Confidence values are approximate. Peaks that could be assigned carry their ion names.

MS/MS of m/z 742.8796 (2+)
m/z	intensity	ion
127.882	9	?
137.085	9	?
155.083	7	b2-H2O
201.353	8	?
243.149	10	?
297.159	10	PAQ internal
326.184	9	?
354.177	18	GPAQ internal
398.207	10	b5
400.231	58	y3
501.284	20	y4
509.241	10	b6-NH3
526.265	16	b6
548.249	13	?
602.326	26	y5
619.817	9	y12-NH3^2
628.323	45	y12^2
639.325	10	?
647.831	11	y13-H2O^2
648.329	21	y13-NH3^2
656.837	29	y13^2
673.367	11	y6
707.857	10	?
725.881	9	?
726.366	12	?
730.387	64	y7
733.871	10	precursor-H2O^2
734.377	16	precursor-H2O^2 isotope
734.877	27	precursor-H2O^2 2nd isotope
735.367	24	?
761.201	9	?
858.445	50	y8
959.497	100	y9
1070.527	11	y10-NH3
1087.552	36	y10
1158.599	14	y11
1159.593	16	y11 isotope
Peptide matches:
#1 ATGPAQTQGATTPQR, firm
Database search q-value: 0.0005
Precursor neutral mass: 1483.745 Da
Termini: one end was not made by the enzyme
Order taken from the database: A1-T2, P13-R15

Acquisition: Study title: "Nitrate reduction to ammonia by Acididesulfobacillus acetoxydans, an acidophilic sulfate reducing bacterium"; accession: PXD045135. Source species: Acididesulfobacillus acetoxydans. Sample conditions: strain: DSM 29876; material: cells; medium: anoxic basal medium with glycerol and yeast extract; time: mid-exponential phase; treatment: sulfate as electron acceptor (20 mM sulfate). Digest: trypsin. The instrument in this experiment was Orbitrap Exploris 480; ions were fragmented by HCD.